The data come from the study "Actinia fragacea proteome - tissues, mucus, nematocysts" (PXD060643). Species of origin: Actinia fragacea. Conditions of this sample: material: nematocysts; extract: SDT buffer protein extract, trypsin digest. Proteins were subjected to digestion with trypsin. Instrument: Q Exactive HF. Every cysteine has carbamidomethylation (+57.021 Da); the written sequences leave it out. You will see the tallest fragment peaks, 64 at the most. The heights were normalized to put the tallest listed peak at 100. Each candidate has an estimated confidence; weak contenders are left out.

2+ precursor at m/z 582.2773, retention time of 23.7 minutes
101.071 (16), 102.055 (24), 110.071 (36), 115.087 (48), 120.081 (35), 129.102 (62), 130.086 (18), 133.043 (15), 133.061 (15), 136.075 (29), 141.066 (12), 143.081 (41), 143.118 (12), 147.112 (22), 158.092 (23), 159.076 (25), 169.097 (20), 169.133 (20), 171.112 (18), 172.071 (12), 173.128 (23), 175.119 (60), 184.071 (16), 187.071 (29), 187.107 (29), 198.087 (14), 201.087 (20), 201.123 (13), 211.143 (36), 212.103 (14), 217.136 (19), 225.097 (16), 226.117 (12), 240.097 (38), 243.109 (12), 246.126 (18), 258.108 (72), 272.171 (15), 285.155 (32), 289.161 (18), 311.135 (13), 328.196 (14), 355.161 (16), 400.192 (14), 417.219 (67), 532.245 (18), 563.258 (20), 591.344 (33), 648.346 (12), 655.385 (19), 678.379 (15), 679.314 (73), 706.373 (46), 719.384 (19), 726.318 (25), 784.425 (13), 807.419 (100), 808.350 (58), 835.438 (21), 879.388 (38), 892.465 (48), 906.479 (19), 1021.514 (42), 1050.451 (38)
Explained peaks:
| m/z | ion |
|---|---|
| 175.119 | y1 |
| 289.161 | y3 |
| 417.219 | y4 |
| 532.245 | y5 |
| 679.314 | y6 |
| 808.350 | y7 |
| 879.388 | y8 |
| 1050.451 | y10 |
| 171.112 | b2 |
| 285.155 | b3 |
| 158.092 | y1-17 |
| 400.192 | y4-17 |
| 143.118 | a2 |
| 243.109 | internal GNA |
| 101.071 | Q immonium |
| 102.055 | E immonium |
| 120.081 | F immonium |
Proposed peptide: LGNAEFDQGGR
Confidence: 99%
Lower-ranked matches: nothing close
Molecular formula: C48H74N16O18
Calculated monoisotopic mass: 1162.5367 Da
Precursor error: +2.9 ppm
Explained intensity: 31%
Backbone bonds with an ion: 9 of 10
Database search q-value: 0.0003
Neutral mass: 1162.540 Da
Residues the ladder does not order: none